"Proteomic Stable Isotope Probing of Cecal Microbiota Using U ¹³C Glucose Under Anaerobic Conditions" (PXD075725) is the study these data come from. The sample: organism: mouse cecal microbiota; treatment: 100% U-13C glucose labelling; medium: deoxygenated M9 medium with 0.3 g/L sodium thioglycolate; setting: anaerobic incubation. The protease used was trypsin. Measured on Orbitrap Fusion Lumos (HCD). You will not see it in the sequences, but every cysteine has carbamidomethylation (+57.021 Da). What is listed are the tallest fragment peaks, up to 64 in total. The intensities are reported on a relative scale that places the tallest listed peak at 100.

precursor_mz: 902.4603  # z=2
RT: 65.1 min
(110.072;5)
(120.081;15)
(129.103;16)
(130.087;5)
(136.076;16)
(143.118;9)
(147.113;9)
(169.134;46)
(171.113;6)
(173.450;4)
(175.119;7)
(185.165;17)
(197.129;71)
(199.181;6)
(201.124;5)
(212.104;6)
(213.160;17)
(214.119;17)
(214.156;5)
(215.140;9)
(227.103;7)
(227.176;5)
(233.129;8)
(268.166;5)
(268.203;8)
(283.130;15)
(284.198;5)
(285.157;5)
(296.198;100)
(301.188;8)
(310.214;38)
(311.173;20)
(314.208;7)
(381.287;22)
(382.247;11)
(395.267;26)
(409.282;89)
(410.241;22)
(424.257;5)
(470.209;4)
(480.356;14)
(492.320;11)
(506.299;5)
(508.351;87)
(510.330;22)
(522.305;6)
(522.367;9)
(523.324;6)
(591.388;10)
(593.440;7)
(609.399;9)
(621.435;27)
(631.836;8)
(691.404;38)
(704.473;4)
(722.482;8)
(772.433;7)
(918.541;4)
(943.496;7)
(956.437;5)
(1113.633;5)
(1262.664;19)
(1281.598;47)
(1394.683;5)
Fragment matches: {"y1": 147.11, "y3": 470.21, "y7": 956.44, "y10": 1281.60, "y11": 1394.68, "b2": 214.12, "b3": 311.17, "b4": 410.24, "b5": 523.32, "y1-H2O": 129.10, "y1-NH3": 130.09, "b5-NH3": 506.30, "a4": 382.25, "imm(Y)": 136.08}
Candidates:
#1 VNPVIPEVMNQICYK [confident]
Elemental formula: C80H130N20O23S2 | Theoretical neutral mass: 1802.9059 Da | Share of listed intensity explained: 18% | Bond coverage: 7 of 14 | Neutral mass: 1802.906 Da | Order not shown by the fragments: V1-N2, P6-V8, M9-I12, C13-Y14